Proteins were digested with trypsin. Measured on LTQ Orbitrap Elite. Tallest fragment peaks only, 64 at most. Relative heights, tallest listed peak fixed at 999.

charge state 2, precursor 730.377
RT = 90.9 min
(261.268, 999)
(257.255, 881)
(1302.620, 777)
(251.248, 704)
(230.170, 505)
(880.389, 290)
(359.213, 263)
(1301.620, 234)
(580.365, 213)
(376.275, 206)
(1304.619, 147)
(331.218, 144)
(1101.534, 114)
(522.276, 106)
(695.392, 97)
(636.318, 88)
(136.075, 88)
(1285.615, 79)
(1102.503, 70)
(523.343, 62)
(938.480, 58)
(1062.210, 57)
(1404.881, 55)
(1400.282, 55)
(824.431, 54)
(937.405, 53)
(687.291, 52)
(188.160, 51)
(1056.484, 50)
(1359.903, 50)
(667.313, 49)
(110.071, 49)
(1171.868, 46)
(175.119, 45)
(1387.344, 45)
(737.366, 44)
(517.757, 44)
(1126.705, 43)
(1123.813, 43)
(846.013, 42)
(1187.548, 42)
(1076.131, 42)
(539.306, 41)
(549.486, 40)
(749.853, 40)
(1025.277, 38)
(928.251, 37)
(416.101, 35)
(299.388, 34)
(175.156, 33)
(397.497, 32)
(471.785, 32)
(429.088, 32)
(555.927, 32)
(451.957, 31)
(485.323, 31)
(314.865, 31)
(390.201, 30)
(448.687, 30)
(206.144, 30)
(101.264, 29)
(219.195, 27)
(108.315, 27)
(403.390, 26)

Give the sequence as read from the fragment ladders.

Neutral mass 1458.739 Da (precursor m/z 730.377, 2+).

y ladder as read from the C-terminus, with water plus a proton (19.018) as the base:
y1 376.275: +357.257 = K(+229.16)
y2 523.343: +147.068 = F
y3 580.365: +57.022 = G
y4 695.392: +115.027 = D
y5 824.431: +129.039 = E
y6 938.480: +114.049 = N
y7 1101.534: +163.054 = Y
Whole peptide (MH+) minus the last y ion: 358.21 = E with the terminal +229.16

Series: b; read from: N-terminus; start: a proton (1.007):
b1 359.213: +358.206 = E with the terminal +229.16
b2 522.276: +163.063 = Y
b3 636.318: +114.042 = N
b5 880.389: +244.071 = possibly D + E, or M(+15.99) + P (order not shown)
b6 937.405: +57.016 = G
Difference between MH+ less water and the last b ion: 504.33 = possibly F + K(+229.16) (order not shown)

Peptide matched to the spectrum: (+229.16)-EYNEDGFK(+229.16), computed mass 1458.740 Da.

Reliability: confident, 99%
Interpreted peaks: {"y(1)": 376.28, "y(2)": 523.34, "y(3)": 580.37, "y(4)": 695.39, "y(5)": 824.43, "y(6)": 938.48, "y(7)": 1101.53, "b(1)": 359.21, "b(2)": 522.28, "b(3)": 636.32, "b(5)": 880.39, "b(6)": 937.41, "a(1)": 331.22, "immonium Y": 136.08, "intact tag": 230.17}